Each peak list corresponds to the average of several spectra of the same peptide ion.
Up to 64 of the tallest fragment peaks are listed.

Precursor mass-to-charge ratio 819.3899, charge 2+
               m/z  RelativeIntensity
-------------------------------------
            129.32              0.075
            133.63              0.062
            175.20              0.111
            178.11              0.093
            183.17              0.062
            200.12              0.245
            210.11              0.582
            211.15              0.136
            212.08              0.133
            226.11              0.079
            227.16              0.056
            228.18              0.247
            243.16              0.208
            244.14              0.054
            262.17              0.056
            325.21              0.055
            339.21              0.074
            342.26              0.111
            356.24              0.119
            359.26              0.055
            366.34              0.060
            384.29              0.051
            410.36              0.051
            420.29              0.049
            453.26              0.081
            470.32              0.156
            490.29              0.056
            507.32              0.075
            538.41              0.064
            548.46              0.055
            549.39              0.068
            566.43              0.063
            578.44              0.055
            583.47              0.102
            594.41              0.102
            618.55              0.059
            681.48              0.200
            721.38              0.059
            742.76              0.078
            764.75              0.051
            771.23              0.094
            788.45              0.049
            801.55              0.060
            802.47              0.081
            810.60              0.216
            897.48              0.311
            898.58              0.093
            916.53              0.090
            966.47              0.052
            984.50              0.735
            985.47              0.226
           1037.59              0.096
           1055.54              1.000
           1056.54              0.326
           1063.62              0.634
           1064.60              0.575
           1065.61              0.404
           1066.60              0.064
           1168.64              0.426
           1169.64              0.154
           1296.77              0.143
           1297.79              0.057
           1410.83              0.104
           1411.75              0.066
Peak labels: {"175.20": "y1", "200.12": "a2", "210.11": "b2-H2O", "228.18": "b2", "325.21": "b3-NH3", "342.26": "b3", "420.29": "y4", "453.26": "b4-NH3", "470.32": "b4", "490.29": "y5-NH3", "507.32": "y5", "566.43": "b5-NH3", "583.47": "b5", "594.41": "y6", "681.48": "y7", "810.60": "precursor-H2O++", "897.48": "y9", "898.58": "y9 iso1", "966.47": "y10-H2O", "984.50": "y10", "985.47": "y10 iso1", "1037.59": "y11-H2O", "1055.54": "y11", "1056.54": "y11 iso1", "1168.64": "y12", "1169.64": "y12 iso1", "1296.77": "y13", "1297.79": "y13 iso1", "1410.83": "y14", "1411.75": "y14 iso1"}
Top hit: NLNQLASSESSSSGTR
Posterior probability: 0.99
Also possible: -
Share of listed intensity explained: 61%; Cleavages seen: 11 of 15; Order taken from the database: N1-L2, S8-E9, S13-T15

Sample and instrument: Organism(s): Zea mays. The fragments were produced by HCD. The fragment scans are low resolution (about ±0.5 m/z).